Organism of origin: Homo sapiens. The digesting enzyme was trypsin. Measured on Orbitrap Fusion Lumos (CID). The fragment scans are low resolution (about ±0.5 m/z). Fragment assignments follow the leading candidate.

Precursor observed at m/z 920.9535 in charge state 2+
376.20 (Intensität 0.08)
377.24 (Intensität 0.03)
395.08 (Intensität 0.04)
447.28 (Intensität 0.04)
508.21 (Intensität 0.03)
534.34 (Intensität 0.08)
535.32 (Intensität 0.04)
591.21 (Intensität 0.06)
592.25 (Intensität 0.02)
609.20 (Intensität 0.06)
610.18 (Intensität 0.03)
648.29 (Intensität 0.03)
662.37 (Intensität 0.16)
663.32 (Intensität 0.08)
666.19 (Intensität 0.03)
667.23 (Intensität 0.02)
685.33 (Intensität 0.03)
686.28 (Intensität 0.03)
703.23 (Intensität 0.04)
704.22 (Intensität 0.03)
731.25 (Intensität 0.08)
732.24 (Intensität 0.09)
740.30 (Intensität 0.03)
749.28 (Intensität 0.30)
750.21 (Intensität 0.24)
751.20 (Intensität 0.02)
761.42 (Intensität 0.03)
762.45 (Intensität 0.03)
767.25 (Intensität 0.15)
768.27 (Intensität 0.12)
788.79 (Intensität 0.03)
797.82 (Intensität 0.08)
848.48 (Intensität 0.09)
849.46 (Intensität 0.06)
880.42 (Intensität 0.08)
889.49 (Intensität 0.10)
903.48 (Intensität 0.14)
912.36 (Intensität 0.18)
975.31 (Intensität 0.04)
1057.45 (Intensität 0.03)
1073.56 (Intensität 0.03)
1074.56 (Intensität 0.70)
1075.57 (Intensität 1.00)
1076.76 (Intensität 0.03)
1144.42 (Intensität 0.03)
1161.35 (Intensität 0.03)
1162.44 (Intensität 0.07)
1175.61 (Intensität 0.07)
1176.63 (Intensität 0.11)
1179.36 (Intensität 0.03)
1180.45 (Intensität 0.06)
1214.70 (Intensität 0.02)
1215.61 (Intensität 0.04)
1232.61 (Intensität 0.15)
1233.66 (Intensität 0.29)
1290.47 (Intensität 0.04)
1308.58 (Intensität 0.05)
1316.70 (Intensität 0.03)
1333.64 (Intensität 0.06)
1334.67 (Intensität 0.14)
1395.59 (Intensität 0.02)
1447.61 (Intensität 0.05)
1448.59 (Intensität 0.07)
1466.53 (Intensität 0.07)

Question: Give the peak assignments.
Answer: [(376.20, "y1 +K(+229.16)"), (447.28, "y2 +A"), (534.34, "y3 +S"), (662.37, "y4 +Q"), (761.42, "y5 +V"), (848.48, "y6 +S"), (1074.56, "y8 +PE"), (1175.61, "y9 +T"), (1232.61, "y10 +G"), (1333.64, "y11 +T"), (797.82, "y13(2+) +M(+15.99)L"), (395.08, "b3 +SC(+57.02)M(+15.99)"), (508.21, "b4 +L"), (609.20, "b5 +T"), (666.19, "b6 +G"), (767.25, "b7 +T"), (1179.36, "b11"), (1057.45, "y8-NH3"), (1214.70, "y10-H2O"), (1215.61, "y10-NH3"), (1316.70, "y11-NH3"), (591.21, "b5-H2O"), (648.29, "b6-H2O"), (749.28, "b7-H2O"), (975.31, "b9-H2O"), (1290.47, "b12-NH3"), (1447.61, "b14-H2O"), (1448.59, "b14-NH3"), (592.25, "b5-H2O 13C"), (663.32, "y4 13C"), (849.46, "y6 13C")]

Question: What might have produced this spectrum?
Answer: SC(+57.02)M(+15.99)LTGTPESVQSAK(+229.16)
How sure: 99%

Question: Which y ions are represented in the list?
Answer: y1, y2, y3, y4, y5, y6, y8, y9, y10, y11 and y13.